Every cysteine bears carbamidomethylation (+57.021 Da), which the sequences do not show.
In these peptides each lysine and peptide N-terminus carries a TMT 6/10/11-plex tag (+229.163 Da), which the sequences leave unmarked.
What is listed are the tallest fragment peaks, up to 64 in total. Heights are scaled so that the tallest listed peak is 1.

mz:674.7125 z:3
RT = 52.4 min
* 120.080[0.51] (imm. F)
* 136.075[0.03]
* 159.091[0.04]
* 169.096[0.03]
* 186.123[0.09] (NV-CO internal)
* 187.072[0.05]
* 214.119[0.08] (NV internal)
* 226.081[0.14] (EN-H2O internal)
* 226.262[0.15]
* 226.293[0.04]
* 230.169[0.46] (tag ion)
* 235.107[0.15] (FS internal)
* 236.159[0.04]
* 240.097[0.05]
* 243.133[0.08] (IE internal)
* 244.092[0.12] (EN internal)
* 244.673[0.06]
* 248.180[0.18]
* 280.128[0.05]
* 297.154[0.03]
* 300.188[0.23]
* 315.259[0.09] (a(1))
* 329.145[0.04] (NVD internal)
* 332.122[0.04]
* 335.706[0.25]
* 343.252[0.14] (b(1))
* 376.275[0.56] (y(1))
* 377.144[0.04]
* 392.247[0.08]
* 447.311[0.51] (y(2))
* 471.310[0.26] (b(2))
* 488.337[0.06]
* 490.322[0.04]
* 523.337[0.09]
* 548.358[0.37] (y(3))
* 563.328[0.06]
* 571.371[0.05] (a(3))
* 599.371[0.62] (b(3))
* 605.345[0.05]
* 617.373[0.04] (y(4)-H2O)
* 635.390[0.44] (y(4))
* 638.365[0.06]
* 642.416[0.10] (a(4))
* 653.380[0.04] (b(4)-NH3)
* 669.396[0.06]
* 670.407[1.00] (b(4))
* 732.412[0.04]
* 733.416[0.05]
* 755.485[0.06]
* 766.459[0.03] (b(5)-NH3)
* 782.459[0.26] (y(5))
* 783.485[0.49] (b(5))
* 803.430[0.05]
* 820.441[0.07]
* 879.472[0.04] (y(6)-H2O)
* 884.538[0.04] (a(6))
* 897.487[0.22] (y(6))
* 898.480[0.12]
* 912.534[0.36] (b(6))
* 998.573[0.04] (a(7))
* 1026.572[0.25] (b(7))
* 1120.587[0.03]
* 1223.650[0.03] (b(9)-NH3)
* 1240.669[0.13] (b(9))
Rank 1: IQQAIENVDFSTAK
Certainty: firm, 99%
Elemental formula: C84[13C]8H150N20[15N]2O28
Theoretical neutral mass: 2021.1199 Da
Error: -2.1 ppm
Backbone bonds with an ion: 13 of 13
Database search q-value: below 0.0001
Species: Homo sapiens
Measured neutral mass: 2021.116 Da

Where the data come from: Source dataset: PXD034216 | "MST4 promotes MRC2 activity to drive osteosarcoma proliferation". Organism(s): Homo sapiens. Sample details: strain: SaOS-2; material: osteosarcoma cells; tmt mix: MST4 overexpression and empty vector control, three replicates each. Proteins were subjected to digestion with trypsin. Acquired on Orbitrap Fusion with HCD.